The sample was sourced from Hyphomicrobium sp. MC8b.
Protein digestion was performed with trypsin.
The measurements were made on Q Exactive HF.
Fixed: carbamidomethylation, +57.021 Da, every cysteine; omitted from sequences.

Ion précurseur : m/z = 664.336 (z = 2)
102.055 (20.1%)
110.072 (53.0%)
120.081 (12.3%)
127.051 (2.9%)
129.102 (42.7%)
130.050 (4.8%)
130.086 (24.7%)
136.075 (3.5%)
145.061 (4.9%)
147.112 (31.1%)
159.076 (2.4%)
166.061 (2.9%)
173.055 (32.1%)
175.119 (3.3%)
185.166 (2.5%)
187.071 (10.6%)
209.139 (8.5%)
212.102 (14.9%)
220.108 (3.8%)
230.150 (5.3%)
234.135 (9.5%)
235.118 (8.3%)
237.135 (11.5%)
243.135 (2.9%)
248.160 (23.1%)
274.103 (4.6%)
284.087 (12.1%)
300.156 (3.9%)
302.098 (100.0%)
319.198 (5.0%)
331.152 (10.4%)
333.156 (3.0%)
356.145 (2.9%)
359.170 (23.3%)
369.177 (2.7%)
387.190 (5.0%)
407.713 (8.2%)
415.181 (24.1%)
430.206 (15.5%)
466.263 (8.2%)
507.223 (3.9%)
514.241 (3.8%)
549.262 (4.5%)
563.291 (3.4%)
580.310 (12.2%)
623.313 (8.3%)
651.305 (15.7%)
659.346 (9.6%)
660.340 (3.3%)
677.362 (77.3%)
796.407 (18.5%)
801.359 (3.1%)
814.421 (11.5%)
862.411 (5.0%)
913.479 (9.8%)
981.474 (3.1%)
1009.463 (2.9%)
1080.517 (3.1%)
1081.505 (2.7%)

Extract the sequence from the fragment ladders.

The precursor m/z of 664.336 at charge 2+ translates to a neutral mass of 1326.657 Da.

Stepping through the y ions from the C-terminus, beginning from water plus a proton (19.018):
y1 147.112: +128.094 = K
y2 248.160: +101.048 = T
y3 319.198: +71.038 = A
y4 466.263: +147.065 = F
y5 580.310: +114.047 = N
y6 677.362: +97.052 = P
y7 814.421: +137.059 = H
y8 913.479: +99.058 = V
How far from the last y ion to MH+? 414.19 = an unread stretch

Beginning at a proton (1.007), read the b ions from the N-terminus:
b2 173.055: +172.048 = a gap, perhaps D + G
b3 302.098: +129.043 = a gap consistent with E
b4 415.181: +113.083 = L/I
b5 514.241: +99.060 = V
b6 651.305: +137.064 = H
b8 862.411: +211.106 = a gap, perhaps N + P
b9 1009.463: +147.052 = F
b10 1080.517: +71.054 = A
Remaining mass between the last b ion and MH+ - H2O: 229.14 = a gap, perhaps K + T

So far the sequence reads <gap 172.048><gap 129.043>LVHPNFATK, with masses in place of the unread parts. Read L as L or I.

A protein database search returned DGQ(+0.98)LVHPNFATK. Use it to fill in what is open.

172.048 = DG (calculated 172.048)
129.043 = Q(+0.98) (calculated 129.043)
Whole peptide: calculated 1326.657 Da, measured 1326.657.

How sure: firm
Fragment assignments: 302.098: b3; 677.362: y6; 110.072: immonium H; 129.102: y1-H2O; 173.055: b2; 147.112: y1; 130.086: y1-NH3; 415.181: b4; 359.170: internal-PNF; 248.160: y2; 796.407: y7-H2O; 651.305: b6; 430.206: internal-PNFA; 212.102: internal-PN; 120.081: immonium F; 580.310: y5; 284.087: b3-H2O; 237.135: internal-VH; 814.421: y7; 187.071: internal-GQ(+0.98); 913.479: y8; 659.346: y6-H2O; 209.139: internal-VH-CO; 235.118: internal-HP; 623.313: a6; 407.713: y7++; 466.263: y4; 230.150: y2-H2O; 862.411: b8; 387.190: a4; 319.198: y3; 145.061: a2; 274.103: a3; 300.156: internal-GQ(+0.98)L; 514.241: b5; 563.291: y5-NH3; 660.340: y6-NH3; 1080.517: b10; 981.474: a9; 333.156: internal-NFA; 243.135: internal-Q(+0.98)L; 1009.463: b9; 159.076: internal-GQ(+0.98)-CO